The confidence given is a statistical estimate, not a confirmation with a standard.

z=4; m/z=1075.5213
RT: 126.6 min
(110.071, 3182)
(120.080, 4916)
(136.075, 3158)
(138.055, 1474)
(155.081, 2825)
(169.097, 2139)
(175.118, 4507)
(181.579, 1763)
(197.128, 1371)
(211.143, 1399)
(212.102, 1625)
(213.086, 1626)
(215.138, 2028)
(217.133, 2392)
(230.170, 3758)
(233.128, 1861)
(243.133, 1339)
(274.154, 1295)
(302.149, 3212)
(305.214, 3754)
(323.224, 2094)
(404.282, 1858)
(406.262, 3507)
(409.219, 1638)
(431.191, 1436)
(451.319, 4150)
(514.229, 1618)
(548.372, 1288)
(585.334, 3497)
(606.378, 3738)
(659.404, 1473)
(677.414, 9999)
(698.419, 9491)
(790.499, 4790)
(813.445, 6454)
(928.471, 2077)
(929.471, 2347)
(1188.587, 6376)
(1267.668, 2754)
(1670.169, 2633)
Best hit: (tmtpro)-TLSAISSSTDPTSYDGFGPFMPGFETIPYN(deam)DLPALER - 0.90
Modified residues: a TMTpro tag on the N-terminus and deamidation on N30
Chemical formula: C188[13C]7H289N41[15N]2O64S
Precursor mass error: -0.4 ppm
Observed mass: 4298.056 Da
Order not fixed by the main ion series: L2-S3, S6-D10, P11-I27, P28-Y29, P33-E36
Ion assignments: {"imm F": 120.080, "imm Y": 136.075, "int. GP": 155.081, "int. PA": 169.097, "y1": 175.118, "int. TI-H2O": 197.128, "int. IP": 211.143, "int. DP": 213.086, "int. TI": 215.138, "int. LE": 243.133, "int. FGP": 302.149, "tag ion": 305.214, "b1": 406.262, "int. PGFE": 431.191, "y5": 585.334, "b3": 606.378, "b4-H2O": 659.404, "b4": 677.414, "y6": 698.419, "b5": 790.499, "y7": 813.445, "y8": 928.471, "y8 isotope": 929.471, "y10": 1188.587, "b10": 1267.668}

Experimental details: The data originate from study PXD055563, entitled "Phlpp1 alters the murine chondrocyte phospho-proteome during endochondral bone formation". The sample was sourced from Mus musculus. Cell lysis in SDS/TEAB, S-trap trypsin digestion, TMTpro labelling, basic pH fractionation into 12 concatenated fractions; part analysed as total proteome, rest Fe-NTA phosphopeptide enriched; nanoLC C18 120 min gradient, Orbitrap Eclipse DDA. Experimental condition: material: chondrocytes; extract: total protein (unenriched); fraction: 02. The proteins had been digested by trypsin.